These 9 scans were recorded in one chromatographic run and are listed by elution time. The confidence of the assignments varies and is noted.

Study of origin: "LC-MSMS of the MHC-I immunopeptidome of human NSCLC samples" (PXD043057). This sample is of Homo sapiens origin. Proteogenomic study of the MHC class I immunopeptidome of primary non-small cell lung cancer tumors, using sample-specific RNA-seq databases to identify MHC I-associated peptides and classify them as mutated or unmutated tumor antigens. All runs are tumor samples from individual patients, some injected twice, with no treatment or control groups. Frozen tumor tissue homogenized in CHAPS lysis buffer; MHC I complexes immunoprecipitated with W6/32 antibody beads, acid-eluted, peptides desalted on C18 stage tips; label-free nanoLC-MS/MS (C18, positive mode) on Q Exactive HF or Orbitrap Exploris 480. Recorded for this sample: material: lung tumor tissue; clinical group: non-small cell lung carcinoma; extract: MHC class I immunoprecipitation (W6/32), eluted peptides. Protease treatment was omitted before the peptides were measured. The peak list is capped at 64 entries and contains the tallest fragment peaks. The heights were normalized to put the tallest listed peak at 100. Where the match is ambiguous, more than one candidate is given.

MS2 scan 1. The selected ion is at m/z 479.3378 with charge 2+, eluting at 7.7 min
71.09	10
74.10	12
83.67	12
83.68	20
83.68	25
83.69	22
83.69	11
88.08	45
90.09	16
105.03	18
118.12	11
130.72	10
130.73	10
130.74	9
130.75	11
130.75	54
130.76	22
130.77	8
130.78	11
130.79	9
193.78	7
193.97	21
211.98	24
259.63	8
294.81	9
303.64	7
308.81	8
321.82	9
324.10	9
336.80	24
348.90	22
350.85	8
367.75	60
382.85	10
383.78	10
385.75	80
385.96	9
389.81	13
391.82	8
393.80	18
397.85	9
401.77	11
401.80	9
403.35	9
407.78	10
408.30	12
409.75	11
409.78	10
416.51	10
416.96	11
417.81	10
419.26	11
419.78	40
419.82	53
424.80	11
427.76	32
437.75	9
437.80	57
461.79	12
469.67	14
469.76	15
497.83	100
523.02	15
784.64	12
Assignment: unassigned

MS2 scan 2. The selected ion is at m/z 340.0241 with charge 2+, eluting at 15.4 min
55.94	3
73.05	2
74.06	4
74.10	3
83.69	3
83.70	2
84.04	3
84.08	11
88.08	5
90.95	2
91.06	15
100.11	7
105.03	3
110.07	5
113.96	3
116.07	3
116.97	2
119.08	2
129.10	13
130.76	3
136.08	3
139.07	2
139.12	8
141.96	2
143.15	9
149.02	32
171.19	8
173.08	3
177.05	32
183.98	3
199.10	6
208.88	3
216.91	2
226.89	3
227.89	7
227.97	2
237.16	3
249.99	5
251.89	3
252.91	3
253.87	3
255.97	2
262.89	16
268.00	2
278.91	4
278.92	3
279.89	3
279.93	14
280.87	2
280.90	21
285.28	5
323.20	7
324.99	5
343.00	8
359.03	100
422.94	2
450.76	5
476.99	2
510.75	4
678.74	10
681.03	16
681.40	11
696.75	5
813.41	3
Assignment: no reliable match

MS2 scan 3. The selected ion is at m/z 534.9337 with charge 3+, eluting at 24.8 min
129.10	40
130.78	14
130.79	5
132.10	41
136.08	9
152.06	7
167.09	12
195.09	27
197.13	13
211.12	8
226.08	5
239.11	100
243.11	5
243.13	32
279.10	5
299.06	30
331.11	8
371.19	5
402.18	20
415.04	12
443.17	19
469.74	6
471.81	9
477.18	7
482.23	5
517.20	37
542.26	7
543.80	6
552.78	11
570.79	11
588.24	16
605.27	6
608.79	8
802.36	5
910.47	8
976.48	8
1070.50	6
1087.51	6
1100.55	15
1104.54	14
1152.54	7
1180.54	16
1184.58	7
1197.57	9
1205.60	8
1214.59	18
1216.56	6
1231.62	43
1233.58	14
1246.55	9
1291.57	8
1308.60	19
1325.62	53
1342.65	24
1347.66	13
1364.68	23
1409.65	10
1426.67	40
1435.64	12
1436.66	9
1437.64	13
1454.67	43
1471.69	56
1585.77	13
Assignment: THYDAKKQQNQEL (almost certain)
Ions assigned: [(132.10, "y1"), (136.08, "imm(Y)"), (211.12, "a2"), (239.11, "b2"), (243.11, "int(QN)"), (243.13, "y2-H2O"), (279.10, "int(YD)"), (371.19, "y3-H2O"), (402.18, "b3"), (517.20, "b4"), (542.26, "b9-NH3^2"), (543.80, "y9^2"), (588.24, "b5"), (1100.55, "b9"), (1184.58, "y10-NH3"), (1197.57, "b10-NH3"), (1214.59, "b10"), (1325.62, "b11-NH3"), (1342.65, "b11"), (1347.66, "y11-NH3"), (1364.68, "y11"), (1454.67, "b12-NH3"), (1471.69, "b12")]

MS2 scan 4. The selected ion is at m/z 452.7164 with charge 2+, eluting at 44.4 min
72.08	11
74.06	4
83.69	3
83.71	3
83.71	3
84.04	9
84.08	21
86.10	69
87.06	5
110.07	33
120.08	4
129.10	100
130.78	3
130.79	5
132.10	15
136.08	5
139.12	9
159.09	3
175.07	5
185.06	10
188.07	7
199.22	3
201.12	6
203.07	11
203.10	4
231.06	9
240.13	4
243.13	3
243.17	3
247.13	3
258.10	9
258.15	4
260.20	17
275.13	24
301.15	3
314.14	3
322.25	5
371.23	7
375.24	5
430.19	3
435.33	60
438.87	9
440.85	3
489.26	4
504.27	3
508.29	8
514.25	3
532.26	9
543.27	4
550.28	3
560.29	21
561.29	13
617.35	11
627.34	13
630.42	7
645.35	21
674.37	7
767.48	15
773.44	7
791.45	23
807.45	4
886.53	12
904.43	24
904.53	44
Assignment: unknown
Seems to contain ions of: HHTVGLKL, 2+, precursor 452.77. Ions: y1 132.10, y2 260.20, b2 275.13, b5 532.26, y6 630.42, b6 645.35, y7 767.48, b7 773.44

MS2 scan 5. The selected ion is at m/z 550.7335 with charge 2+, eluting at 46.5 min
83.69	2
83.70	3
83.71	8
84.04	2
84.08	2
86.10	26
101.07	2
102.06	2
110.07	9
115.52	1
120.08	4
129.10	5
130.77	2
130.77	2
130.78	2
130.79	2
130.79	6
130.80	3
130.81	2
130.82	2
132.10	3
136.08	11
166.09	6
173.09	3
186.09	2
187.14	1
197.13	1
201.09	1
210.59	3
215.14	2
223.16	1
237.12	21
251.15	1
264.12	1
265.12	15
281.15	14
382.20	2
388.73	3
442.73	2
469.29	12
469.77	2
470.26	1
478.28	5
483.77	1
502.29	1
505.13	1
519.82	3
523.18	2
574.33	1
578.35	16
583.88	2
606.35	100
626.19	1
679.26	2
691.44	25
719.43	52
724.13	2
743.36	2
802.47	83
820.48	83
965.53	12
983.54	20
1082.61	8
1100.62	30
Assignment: none found
Seems to contain ions of: RLAQHITYV, 2+, precursor 550.81. Ions: y2 281.15, y3 382.20, b4 469.29, b5 606.35, b6 719.43, b7 820.48, b8 983.54

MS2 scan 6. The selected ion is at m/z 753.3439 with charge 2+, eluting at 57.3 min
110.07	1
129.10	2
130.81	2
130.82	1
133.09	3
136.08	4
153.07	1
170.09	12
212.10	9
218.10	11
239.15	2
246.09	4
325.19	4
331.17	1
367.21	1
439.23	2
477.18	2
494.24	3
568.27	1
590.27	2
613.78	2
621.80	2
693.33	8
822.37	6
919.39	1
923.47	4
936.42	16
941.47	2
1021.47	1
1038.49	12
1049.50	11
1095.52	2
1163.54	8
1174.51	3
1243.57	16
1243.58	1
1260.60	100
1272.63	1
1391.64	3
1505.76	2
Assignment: NMPNTSVVLDTDAE (less likely); alternatively GGMPGLGGPGPGPGGPED (less likely)
Another sequence also explains some of the peaks.
Ions assigned (best match): [(212.10, "int(PN)"), (218.10, "a2"), (246.09, "b2"), (1049.50, "y10"), (1163.54, "y11"), (1243.57, "y12-NH3"), (1260.60, "y12"), (1391.64, "y13")]

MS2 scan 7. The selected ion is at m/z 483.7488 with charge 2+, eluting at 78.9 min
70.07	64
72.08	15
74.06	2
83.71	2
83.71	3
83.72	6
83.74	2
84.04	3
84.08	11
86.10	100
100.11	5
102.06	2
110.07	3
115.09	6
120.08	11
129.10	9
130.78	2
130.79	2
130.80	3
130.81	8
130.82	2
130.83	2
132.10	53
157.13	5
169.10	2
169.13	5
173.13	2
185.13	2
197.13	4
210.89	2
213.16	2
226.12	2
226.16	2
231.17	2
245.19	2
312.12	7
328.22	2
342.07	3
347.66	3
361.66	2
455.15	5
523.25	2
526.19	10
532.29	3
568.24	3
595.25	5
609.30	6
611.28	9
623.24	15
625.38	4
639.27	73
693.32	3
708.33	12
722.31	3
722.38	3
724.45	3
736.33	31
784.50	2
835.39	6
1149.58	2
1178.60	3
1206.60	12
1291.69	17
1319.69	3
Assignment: unknown

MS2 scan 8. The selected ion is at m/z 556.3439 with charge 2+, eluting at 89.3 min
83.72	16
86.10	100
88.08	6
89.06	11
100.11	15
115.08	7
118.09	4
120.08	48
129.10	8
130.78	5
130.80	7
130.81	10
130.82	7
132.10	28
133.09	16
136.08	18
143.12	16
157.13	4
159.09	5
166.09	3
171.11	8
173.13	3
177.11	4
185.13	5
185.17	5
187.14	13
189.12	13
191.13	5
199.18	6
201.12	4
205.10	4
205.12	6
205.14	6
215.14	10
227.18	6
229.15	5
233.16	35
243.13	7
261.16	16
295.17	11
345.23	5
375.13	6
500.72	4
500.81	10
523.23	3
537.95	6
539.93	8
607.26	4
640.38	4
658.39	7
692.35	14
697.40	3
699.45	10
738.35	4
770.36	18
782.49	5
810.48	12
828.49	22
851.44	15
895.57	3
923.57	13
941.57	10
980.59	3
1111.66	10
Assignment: GLLEARGILGL (almost certain)
Ions assigned: [(86.10, "imm(L/I)"), (132.10, "y1"), (143.12, "a2"), (171.11, "b2"), (189.12, "y2"), (640.38, "b6"), (697.40, "b7"), (699.45, "y7"), (782.49, "a8"), (810.48, "b8"), (828.49, "y8"), (895.57, "a9"), (923.57, "b9"), (941.57, "y9"), (980.59, "b10")]

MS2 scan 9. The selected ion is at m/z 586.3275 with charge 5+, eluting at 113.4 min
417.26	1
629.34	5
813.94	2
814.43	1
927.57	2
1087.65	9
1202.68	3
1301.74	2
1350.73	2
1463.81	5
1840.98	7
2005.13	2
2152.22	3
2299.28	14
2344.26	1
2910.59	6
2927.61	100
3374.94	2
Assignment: RLFPDFFTRVALYVDWIRSTLRR (highly likely)
Ions assigned: [(417.26, "b3"), (629.34, "b5"), (813.94, "b13^2"), (1087.65, "y8"), (1202.68, "y9"), (1301.74, "y10"), (1350.73, "b11"), (1463.81, "b12"), (1840.98, "b15"), (2005.13, "y16"), (2152.22, "y17"), (2299.28, "y18"), (2927.61, "p")]